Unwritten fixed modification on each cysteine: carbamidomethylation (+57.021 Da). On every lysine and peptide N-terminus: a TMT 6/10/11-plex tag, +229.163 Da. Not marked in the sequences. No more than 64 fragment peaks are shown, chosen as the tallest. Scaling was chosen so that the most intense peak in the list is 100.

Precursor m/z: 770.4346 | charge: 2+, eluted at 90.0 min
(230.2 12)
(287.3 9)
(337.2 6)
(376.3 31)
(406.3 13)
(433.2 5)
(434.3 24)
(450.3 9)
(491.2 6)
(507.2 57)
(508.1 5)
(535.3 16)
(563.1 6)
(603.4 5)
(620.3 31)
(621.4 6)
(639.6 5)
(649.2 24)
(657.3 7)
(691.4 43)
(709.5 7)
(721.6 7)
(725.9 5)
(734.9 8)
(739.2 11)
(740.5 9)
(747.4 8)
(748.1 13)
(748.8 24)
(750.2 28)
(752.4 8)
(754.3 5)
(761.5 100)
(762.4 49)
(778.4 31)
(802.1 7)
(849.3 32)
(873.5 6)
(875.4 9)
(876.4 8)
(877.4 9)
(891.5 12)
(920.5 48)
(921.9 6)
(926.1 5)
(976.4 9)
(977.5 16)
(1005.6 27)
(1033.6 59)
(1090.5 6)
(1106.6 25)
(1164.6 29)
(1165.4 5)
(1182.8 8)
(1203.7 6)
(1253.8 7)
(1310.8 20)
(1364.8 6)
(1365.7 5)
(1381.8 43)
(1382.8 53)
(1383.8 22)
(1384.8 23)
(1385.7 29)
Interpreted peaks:
- b1, 287.3
- y1, 376.3
- a2, 406.3
- b2, 434.3
- y2 or a3, 507.2
- b3, 535.3
- y3-NH3, 603.4
- y3, 620.3
- b4, 649.2
- y4, 691.4
- prec-H2O(2+), 761.5
- b5, 778.4
- b6, 849.3
- y6-H2O, 873.5
- y6, 891.5
- b7, 920.5
- y7, 1005.6
- b8, 1033.6
- y8, 1106.6
- b9, 1164.6
- y9, 1253.8
Candidate: GFTNEAAIMK
Assignment confidence: 99%
Competing matches: none close
Formula: C63[13C]8H116N14[15N]2O19S
Precursor mass error: +0.9 ppm
Backbone bonds with an ion: 9 of 9
Protein's organism: Paratrimastix pyriformis

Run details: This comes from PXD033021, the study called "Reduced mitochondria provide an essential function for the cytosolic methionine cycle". Species sampled: Paratrimastix pyriformis. Conditions of this sample: material: cells; tmt channels: differential centrifugation subcellular fractions (LOPIT). Cleaved with trypsin. Fragmentation was carried out by CID, with Orbitrap Fusion as the instrument. Low-resolution MS/MS; allow 0.5 m/z on fragment masses.